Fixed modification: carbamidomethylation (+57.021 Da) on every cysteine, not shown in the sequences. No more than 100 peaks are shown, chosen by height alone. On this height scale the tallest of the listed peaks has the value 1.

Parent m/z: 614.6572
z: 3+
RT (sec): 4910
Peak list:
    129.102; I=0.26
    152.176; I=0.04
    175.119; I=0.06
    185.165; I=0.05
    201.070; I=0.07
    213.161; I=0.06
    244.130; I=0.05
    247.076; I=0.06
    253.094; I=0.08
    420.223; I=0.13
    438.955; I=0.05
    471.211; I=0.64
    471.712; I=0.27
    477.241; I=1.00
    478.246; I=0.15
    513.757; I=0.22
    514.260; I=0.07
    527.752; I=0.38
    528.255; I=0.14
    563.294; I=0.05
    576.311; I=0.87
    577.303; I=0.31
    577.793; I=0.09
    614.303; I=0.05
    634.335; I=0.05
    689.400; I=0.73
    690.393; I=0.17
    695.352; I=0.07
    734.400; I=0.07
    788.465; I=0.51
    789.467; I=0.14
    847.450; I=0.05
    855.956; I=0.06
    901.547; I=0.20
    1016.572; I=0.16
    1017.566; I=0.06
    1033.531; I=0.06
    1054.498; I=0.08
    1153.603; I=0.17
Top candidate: MDKSQVHDIVLVGGSTR (confidence 0.99)
Bond coverage: 11 of 16
Source protein: Heat shock protein hsp-1 (hsp-1, P09446)
Protein's organism: Caenorhabditis elegans
Measured neutral mass: 1840.950 Da
Residues the ladder does not order: S4-H7, G14-T16
Peak annotations: 175.119: y1; 185.165: int(IV-CO); 213.161: int(IV); 244.130: int(DK); 247.076: b2; 253.094: int(HD); 420.223: y4; 471.211: b8²⁺; 471.712: b8²⁺ iso1; 477.241: y5; 478.246: y5 iso1; 527.752: b9²⁺; 528.255: b9²⁺ iso1; 576.311: y6; 689.400: y7; 734.400: y14²⁺; 788.465: y8; 789.467: y8 iso1; 847.450: y16-NH3²⁺; 855.956: y16²⁺; 901.547: y9; 1016.572: y10; 1054.498: b9

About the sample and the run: Source organism: Caenorhabditis elegans. Sample details: material: whole animals, neuronal proteins labelled by TurboID; genotype: pkc-1(nj3) loss of function; pan-neuronal TurboID; time: young adult; extract: streptavidin-enriched proteins, total peptides. Digestion was done with trypsin. MS instrument: Q Exactive HF | fragmentation: HCD.